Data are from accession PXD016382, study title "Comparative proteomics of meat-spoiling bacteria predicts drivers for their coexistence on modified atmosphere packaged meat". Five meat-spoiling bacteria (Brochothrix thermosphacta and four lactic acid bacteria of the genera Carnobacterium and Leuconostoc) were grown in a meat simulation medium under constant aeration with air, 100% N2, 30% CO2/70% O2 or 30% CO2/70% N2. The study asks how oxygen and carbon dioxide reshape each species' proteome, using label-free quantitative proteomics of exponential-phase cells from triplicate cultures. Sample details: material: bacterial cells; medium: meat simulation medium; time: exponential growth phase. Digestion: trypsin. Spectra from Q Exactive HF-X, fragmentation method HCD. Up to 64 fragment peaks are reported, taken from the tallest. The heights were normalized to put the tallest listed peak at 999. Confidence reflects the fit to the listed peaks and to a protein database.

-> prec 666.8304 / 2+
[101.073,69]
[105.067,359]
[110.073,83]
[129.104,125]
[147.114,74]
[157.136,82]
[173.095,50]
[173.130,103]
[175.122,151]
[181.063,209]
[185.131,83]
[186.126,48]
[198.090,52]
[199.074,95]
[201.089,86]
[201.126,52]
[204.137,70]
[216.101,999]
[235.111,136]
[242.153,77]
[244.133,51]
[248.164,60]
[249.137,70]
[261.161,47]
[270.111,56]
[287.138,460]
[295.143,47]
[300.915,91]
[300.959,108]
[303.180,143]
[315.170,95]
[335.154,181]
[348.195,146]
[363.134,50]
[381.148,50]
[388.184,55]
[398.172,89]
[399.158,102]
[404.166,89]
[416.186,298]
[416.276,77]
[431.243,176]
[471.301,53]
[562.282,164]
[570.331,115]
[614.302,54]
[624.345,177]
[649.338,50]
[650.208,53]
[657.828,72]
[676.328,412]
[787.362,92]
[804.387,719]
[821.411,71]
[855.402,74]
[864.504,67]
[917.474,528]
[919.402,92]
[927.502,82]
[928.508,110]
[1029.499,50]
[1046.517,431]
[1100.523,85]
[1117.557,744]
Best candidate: SQAEIQNMQQR
Match probability: 0.99
Modified residues: none | Formula: C52H89N19O20S | Calculated monoisotopic mass: 1331.6252 Da | Intensity explained: 64% | Bond coverage: 9 of 10
Annotation: 101.073 = imm(Q), 173.095 = internal AE-CO, 175.122 = y1, 198.090 = b2-H2O, 199.074 = b2-NH3, 201.089 = internal AE, 216.101 = b2, 242.153 = internal IQ, 270.111 = b3-NH3, 287.138 = b3, 303.180 = y2, 388.184 = a4, 398.172 = b4-H2O, 399.158 = b4-NH3, 416.186 = b4, 431.243 = y3, 562.282 = y4, 614.302 = y10-H2O(2+), 657.828 = prec-H2O(2+), 676.328 = y5, 787.362 = y6-NH3, 804.387 = y6, 917.474 = y7, 1029.499 = y8-NH3, 1046.517 = y8, 1100.523 = y9-NH3, 1117.557 = y9